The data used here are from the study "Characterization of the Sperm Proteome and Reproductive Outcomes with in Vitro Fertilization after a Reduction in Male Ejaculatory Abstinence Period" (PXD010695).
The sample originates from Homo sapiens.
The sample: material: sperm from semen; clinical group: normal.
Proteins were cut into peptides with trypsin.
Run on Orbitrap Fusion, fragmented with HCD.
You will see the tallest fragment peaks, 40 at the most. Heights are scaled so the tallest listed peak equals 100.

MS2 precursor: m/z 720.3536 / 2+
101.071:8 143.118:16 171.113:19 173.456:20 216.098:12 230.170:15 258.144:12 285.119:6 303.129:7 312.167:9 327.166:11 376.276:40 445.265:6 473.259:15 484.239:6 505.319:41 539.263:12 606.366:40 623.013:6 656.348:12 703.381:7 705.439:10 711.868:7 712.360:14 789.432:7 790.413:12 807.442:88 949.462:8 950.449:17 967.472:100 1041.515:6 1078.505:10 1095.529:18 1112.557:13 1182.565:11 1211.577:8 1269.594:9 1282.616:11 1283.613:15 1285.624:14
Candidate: GLSSQC[Carbamidomethyl]SNTEK[TMT6plex] (prob. 0.99)
Elemental formula: C54[13C]4H99N16[15N]O23S
Calculated mass: 1438.6925 Da
Error: +0.1 ppm
Bond coverage: 8 of 10
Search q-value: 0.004
Taxon: Homo sapiens
Order taken from the database: G1-L2, S7-N8
Identified fragments:
Q immonium: 101.071
a(2): 143.118
b(2): 171.113
internal-SQ: 216.098
cleaved tag: 230.170
b(3): 258.144
internal-SSQ-H2O: 285.119
internal-SSQ: 303.129
b(4)-H2O: 327.166
y(1): 376.276
y(6)++: 484.239
y(2): 505.319
y(7)-H2O++: 539.263
y(3): 606.366
y(4)-NH3: 703.381
y(5)-H2O: 789.432
y(5)-NH3: 790.413
y(5): 807.442
y(6)-H2O: 949.462
y(6)-NH3: 950.449
y(6): 967.472
y(7)-NH3: 1078.505
y(7): 1095.529
y(8): 1182.565
y(9): 1269.594